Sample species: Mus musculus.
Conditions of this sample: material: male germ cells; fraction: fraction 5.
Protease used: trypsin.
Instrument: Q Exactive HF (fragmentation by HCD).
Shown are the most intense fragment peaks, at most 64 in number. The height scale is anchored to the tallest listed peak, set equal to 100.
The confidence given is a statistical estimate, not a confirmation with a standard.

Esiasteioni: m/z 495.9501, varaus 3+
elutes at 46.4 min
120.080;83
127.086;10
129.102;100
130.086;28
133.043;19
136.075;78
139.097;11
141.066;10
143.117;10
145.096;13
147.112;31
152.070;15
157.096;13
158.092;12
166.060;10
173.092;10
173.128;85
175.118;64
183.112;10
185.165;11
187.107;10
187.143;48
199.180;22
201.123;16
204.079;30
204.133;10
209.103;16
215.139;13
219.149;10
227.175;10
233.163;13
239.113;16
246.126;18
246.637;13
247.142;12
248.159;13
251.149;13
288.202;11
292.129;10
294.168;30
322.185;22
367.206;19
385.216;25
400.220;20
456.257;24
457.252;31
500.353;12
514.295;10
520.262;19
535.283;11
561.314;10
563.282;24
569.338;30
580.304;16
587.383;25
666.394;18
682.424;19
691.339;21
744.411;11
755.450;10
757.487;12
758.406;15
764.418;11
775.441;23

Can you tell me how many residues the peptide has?
Its length is 13 residues.

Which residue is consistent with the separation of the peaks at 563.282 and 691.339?
Observed 128.057, residue mass 128.059, matched to glutamine (Q).

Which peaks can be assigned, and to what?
{"147.112": "y1", "248.159": "y2", "385.216": "y3", "456.257": "y4", "569.338": "y5", "682.424": "y6", "400.220": "b4", "563.282": "b5", "691.339": "b6", "129.102": "y1-H2O", "130.086": "y1-NH3", "367.206": "y3-H2O", "535.283": "a5", "322.185": "int. LAH", "136.075": "Y immonium"}

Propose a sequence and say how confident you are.
#1 KEAAYQLLLAHTK, confident

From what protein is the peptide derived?
Testis expressed 13B (Tex13b, Q99MW5), residues 121 to 133.

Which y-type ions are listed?
y1, y2, y3, y4, y5 and y6.